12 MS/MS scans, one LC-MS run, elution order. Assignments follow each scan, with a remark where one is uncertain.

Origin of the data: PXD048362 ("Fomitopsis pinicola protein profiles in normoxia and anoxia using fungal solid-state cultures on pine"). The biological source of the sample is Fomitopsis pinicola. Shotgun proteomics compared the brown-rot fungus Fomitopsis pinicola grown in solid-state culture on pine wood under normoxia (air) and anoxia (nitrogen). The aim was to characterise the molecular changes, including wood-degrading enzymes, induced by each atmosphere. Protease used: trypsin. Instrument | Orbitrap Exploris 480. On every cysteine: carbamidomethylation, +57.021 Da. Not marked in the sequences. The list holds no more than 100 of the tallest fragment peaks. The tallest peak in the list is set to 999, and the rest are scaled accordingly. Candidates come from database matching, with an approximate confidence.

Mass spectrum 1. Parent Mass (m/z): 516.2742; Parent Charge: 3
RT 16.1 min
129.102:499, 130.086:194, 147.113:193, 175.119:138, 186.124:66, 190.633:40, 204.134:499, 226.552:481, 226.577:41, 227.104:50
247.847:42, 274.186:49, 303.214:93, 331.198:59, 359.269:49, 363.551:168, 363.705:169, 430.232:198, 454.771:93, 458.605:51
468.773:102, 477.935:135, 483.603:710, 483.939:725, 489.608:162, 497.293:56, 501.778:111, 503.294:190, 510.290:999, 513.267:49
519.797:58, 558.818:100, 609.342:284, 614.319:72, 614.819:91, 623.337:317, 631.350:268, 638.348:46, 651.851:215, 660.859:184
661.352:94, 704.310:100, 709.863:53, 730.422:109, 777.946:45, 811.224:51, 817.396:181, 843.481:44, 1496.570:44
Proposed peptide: KSEETELVQAEKR
Estimated confidence: 90%
Alternatives: nothing close
Formula: C64H111N19O25
Peak assignments: [(175.119, "y1"), (303.214, "y2"), (503.294, "y4"), (631.350, "y5"), (704.310, "b6"), (709.863, "y12²⁺"), (730.422, "y6"), (817.396, "b7")]

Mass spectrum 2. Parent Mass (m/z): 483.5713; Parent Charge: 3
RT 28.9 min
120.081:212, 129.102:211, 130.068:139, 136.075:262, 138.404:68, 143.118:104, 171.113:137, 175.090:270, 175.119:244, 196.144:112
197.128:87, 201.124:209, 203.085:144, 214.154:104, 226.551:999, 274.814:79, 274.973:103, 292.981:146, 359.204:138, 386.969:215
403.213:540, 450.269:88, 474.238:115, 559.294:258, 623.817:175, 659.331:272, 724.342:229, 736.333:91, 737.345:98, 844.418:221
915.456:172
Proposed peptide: MAETGALTRDPMR
Estimated confidence: 90%
Alternatives: nothing close
Formula: C58H101N19O20S2
Peak assignments: [(175.090, "a2"), (175.119, "y1"), (203.085, "b2"), (403.213, "y3"), (559.294, "y10²⁺"), (623.817, "y11²⁺"), (659.331, "y12²⁺")]

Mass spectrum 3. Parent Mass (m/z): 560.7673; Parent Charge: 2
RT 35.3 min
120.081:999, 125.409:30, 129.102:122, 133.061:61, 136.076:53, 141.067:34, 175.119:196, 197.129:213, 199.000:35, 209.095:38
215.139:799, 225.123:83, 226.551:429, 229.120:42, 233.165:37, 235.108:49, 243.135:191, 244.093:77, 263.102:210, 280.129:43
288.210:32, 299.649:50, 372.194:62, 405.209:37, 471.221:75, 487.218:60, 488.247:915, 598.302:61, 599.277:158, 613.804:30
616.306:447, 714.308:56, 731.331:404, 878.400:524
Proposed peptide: ELFDQPSER
Estimated confidence: 99%
Alternatives: nothing close
Formula: C48H73N13O18
Peak assignments: [(120.081, "immonium F"), (175.119, "y1"), (215.139, "a2"), (225.123, "b2-H2O"), (235.108, "internal FD-CO"), (243.135, "b2"), (244.093, "internal DQ"), (263.102, "internal FD"), (299.649, "y5-H2O²⁺"), (372.194, "b3-H2O"), (471.221, "y4-NH3"), (487.218, "b4-H2O"), (488.247, "y4"), (599.277, "y5-NH3"), (616.306, "y5"), (714.308, "y6-NH3"), (731.331, "y6"), (878.400, "y7")]

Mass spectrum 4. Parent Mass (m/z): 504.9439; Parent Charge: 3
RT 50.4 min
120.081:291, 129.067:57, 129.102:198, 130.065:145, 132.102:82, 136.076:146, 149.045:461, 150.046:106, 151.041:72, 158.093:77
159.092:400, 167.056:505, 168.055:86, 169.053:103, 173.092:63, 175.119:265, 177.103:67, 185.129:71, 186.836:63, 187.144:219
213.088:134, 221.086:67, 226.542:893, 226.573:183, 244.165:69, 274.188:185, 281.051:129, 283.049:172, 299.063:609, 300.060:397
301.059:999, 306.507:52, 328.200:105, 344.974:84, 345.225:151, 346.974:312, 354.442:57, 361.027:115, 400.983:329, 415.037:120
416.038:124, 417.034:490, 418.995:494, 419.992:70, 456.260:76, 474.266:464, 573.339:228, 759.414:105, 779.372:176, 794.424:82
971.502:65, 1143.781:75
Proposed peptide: AKQITPDWVEAVR
Estimated confidence: 99%
Alternatives: nothing close
Formula: C68H109N19O20
Peak assignments: [(158.093, "y1-NH3"), (159.092, "immonium W"), (175.119, "y1"), (274.188, "y2"), (328.200, "b3"), (345.225, "y3"), (456.260, "y4-H2O"), (474.266, "y4"), (573.339, "y5"), (759.414, "y6"), (971.502, "y8")]

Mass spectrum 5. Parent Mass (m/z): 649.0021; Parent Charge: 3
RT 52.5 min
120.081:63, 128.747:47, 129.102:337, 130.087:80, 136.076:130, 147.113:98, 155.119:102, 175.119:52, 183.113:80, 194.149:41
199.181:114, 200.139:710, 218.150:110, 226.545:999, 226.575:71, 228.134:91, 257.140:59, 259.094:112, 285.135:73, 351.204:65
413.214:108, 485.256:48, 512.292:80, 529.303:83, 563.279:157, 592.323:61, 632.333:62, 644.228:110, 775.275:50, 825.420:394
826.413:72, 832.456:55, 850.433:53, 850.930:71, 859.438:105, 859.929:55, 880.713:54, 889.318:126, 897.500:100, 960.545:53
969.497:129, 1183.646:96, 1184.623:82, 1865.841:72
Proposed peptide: NIEEYITIHDEELKAK
Estimated confidence: 90%
Alternatives: nothing close
Formula: C86H137N21O30
Peak assignments: [(129.102, "y1-H2O"), (130.087, "y1-NH3"), (136.076, "immonium Y"), (147.113, "y1"), (200.139, "a2"), (218.150, "y2"), (228.134, "b2"), (485.256, "y8²⁺"), (592.323, "y10²⁺"), (832.456, "y7"), (850.433, "y14-H2O²⁺"), (850.930, "y14-NH3²⁺"), (859.438, "y14²⁺"), (969.497, "y8"), (1183.646, "y10")]

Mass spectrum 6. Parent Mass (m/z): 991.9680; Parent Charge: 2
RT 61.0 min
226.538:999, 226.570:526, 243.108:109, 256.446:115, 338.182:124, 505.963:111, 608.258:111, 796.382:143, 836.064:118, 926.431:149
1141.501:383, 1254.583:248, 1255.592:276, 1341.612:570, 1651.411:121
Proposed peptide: ATQNNLSLSEESLEEYR
Estimated confidence: 90%
Alternatives: nothing close
Formula: C82H131N23O34
Peak assignments: [(338.182, "y2"), (796.382, "y6"), (1141.501, "y9"), (1254.583, "y10"), (1255.592, "y10 13C"), (1341.612, "y11")]

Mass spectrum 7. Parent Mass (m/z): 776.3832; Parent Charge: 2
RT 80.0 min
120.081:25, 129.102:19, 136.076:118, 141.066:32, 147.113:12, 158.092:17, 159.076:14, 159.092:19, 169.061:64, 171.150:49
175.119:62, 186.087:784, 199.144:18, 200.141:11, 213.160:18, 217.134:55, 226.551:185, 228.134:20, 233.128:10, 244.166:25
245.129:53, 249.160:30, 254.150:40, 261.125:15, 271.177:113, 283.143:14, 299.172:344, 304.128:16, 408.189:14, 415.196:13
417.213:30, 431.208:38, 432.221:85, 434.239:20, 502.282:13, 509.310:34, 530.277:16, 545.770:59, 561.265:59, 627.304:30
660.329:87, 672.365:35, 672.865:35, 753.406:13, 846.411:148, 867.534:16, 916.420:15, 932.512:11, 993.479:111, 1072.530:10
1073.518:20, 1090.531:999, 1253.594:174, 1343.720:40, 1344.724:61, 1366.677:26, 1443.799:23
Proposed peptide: ANIYPFWVEGAER
Estimated confidence: 99%
Alternatives: nothing close
Formula: C73H102N18O20
Peak assignments: [(120.081, "immonium F"), (136.076, "immonium Y"), (158.092, "a2"), (159.092, "immonium W"), (169.061, "b2-NH3"), (175.119, "y1"), (186.087, "b2"), (200.141, "internal NI-CO"), (217.134, "internal PF-CO"), (228.134, "internal NI"), (233.128, "internal YP-CO"), (245.129, "internal PF"), (261.125, "internal YP"), (271.177, "a3"), (299.172, "b3"), (408.189, "internal YPF"), (415.196, "y4-NH3"), (431.208, "internal PFW"), (432.221, "y4"), (530.277, "internal PFWV"), (545.770, "y9²⁺"), (561.265, "y5"), (627.304, "y10²⁺"), (660.329, "y6"), (846.411, "y7"), (993.479, "y8"), (1072.530, "y9-H2O"), (1090.531, "y9"), (1253.594, "y10"), (1366.677, "y11")]

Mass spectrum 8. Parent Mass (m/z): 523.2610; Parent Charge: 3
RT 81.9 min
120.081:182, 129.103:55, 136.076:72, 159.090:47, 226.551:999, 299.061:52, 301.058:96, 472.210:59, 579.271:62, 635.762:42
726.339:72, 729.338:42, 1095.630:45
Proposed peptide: ARDEVASLFSMWR
Estimated confidence: 90%
Alternatives: nothing close
Formula: C69H106N20O20S
Peak assignments: [(120.081, "immonium F"), (159.090, "immonium W"), (472.210, "b4"), (579.271, "y4"), (726.339, "y5")]

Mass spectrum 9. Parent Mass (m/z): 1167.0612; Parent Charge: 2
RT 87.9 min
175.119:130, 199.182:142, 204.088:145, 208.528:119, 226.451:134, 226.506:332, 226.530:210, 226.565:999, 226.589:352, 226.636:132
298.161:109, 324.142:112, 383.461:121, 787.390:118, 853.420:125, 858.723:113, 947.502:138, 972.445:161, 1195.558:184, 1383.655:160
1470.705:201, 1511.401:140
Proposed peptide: LLYPTM[+15.9949]QSSTAEAAFMTGLER
Estimated confidence: 90%
Alternatives: nothing close
Formula: C101H161N25O34S2
Peak assignments: [(175.119, "y1"), (199.182, "a2"), (853.420, "y7"), (972.445, "y18²⁺"), (1195.558, "y11"), (1383.655, "y13"), (1470.705, "y14")]

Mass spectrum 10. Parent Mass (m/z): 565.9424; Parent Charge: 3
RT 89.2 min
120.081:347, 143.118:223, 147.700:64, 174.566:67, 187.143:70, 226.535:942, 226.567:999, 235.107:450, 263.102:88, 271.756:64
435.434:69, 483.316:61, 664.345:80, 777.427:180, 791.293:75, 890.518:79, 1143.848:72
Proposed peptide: DFDFSGHILNEFVR
Estimated confidence: 90%
Alternatives: nothing close
Formula: C78H110N20O23
Peak assignments: [(120.081, "immonium F"), (235.107, "a2"), (263.102, "b2"), (664.345, "y5"), (777.427, "y6"), (890.518, "y7")]

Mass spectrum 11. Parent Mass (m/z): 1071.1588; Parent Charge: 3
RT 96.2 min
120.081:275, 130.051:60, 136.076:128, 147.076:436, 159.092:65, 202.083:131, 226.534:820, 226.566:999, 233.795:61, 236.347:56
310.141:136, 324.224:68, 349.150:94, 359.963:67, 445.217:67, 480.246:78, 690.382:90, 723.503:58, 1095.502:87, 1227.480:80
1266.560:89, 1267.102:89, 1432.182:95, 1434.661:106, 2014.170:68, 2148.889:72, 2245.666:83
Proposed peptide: NSFPSFGGVMMWDASQAYQNDRYDLAIK
Estimated confidence: 60%
Alternatives: nothing close
Peak assignments: [(120.081, "immonium F"), (136.076, "immonium Y"), (159.092, "immonium W"), (202.083, "b2"), (349.150, "b3"), (1432.182, "y25²⁺")]

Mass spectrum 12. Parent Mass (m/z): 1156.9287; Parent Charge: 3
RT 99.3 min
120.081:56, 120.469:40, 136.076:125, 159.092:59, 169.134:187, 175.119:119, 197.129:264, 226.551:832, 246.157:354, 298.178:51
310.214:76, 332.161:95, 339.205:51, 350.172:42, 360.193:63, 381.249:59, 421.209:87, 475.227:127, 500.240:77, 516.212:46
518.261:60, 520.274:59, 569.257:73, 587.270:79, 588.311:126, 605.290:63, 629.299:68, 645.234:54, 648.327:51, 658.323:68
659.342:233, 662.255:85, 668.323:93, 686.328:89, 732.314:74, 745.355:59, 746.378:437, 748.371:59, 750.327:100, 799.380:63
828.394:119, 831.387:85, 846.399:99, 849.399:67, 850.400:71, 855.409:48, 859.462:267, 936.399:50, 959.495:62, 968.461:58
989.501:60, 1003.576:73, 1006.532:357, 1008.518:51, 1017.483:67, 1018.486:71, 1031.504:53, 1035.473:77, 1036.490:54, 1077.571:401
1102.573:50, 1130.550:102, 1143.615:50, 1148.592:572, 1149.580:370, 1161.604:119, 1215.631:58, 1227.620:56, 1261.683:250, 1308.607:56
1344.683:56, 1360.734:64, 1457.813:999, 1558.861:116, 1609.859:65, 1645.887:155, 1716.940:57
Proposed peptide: YSVAVDDVWLPVYGTSASTPVIAAFLSAINDAR
Estimated confidence: 99%
Alternatives: nothing close
Formula: C159H242N38O49
Peak assignments: [(120.081, "immonium F"), (136.076, "immonium Y"), (159.092, "immonium W"), (169.134, "internal PV-CO"), (175.119, "y1"), (197.129, "internal PV"), (246.157, "y2"), (298.178, "internal TPV"), (310.214, "internal LPV"), (332.161, "b3-H2O"), (350.172, "b3"), (360.193, "internal PVY"), (381.249, "internal PVIA"), (421.209, "b4"), (475.227, "y4"), (516.212, "internal DDVW"), (518.261, "internal PVYGT"), (520.274, "b5"), (588.311, "y5"), (605.290, "internal PVYGTS"), (659.342, "y6"), (732.314, "b7-H2O"), (746.378, "y7"), (750.327, "b7"), (831.387, "b8-H2O"), (849.399, "b8"), (850.400, "b8 13C"), (859.462, "y8"), (989.501, "y9-NH3"), (1006.532, "y9"), (1035.473, "b9"), (1077.571, "y10"), (1102.573, "y32³⁺"), (1130.550, "b10-H2O"), (1148.592, "y11"), (1227.620, "b11-H2O"), (1261.683, "y12"), (1344.683, "b12"), (1457.813, "y14"), (1558.861, "y15"), (1609.859, "y31²⁺"), (1645.887, "y16"), (1716.940, "y17")]